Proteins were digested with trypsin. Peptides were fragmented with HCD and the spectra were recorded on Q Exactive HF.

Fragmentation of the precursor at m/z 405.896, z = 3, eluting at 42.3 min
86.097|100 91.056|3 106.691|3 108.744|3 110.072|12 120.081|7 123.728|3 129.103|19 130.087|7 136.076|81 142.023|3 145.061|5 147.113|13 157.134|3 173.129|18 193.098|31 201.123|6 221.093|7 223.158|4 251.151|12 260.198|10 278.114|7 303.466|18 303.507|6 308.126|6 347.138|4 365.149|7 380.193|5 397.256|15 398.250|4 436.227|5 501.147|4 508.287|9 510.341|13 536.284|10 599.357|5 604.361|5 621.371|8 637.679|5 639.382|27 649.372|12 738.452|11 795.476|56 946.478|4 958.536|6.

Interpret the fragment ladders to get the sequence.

The precursor appears at m/z 405.896 with charge 3+; its neutral mass is 1214.666 Da.

The y series goes from the C-terminus, and its starting value is water plus a proton (19.018):
y1 147.113: +128.095 = K
y2 260.198: +113.085 = L/I
y3 397.256: +137.058 = H
y4 510.341: +113.085 = L/I
y5 639.382: +129.041 = E
y6 738.452: +99.070 = V
y7 795.476: +57.024 = G
y8 958.536: +163.060 = Y
From the end of the y ladder to the whole peptide (MH+): 257.14 = a gap, perhaps E + K, or R + T

Reading, N- to C-terminus: [gap 257.14]YGVELHLK (unresolved stretches are given as masses). Leu and Ile weigh the same, so both are written L.

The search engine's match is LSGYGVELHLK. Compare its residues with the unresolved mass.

257.14 Da is LSG, whose residues add up to 257.138.
Peptide mass: 1214.666 Da (calculated).

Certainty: 99%
Fragment assignments:
86.097 → immonium L/I
110.072 → immonium H
129.103 → y1-H2O
130.087 → y1-NH3
136.076 → immonium Y
145.061 → int SG
147.113 → y1
173.129 → a2
193.098 → int GY-CO
201.123 → b2
221.093 → int GY
223.158 → int LH-CO
251.151 → int LH
260.198 → y2
278.114 → int GYG
308.126 → int SGY
365.149 → int SGYG
380.193 → int ELH
397.256 → y3
508.287 → y9^2
510.341 → y4
621.371 → y5-H2O
639.382 → y5
738.452 → y6
795.476 → y7
958.536 → y8